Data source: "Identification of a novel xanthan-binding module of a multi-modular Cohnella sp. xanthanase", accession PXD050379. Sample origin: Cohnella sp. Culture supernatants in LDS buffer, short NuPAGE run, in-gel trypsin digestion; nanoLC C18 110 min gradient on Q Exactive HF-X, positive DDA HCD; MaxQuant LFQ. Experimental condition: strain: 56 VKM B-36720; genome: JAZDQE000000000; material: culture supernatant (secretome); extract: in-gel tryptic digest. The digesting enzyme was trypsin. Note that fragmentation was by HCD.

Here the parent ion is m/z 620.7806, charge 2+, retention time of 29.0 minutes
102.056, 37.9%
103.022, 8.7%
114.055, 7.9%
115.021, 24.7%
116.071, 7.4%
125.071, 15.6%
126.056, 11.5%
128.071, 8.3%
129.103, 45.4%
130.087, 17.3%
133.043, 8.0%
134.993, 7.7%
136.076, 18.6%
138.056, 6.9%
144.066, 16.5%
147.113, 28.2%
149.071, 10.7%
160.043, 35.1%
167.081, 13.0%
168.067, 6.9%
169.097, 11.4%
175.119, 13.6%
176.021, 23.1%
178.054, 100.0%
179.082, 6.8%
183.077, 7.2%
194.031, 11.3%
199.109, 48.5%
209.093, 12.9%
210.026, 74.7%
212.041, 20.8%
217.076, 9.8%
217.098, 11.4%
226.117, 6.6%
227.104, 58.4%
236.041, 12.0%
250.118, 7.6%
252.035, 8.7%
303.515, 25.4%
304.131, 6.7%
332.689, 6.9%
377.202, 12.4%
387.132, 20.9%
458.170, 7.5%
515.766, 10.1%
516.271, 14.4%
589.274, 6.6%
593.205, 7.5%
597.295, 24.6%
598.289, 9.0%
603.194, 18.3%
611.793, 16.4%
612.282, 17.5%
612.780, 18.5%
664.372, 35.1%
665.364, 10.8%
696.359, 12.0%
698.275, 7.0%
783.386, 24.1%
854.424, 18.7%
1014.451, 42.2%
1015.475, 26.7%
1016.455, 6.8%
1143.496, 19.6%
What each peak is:
102.056  imm(E)
129.103  y1-H2O
130.087  y1-NH3
133.043  imm(C(cam))
136.076  imm(Y)
147.113  y1
199.109  a2
209.093  b2-H2O
227.104  b2
377.202  y3
387.132  b3
458.170  b4
696.359  y6
783.386  y7
854.424  y8
1014.451  y9
1143.496  y10
Candidates, best first:
  PEC(+57.02)ASVGYTEK (confident, 99%)
Mods: carbamidomethylation on C3 | Formula: C52H81N13O20S | Bond coverage: 7 of 10 | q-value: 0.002 | Measured neutral mass: 1239.547 Da | Peptide ends: one end was not made by the enzyme | Residues whose order the peaks leave open: V6-Y8, T9-E10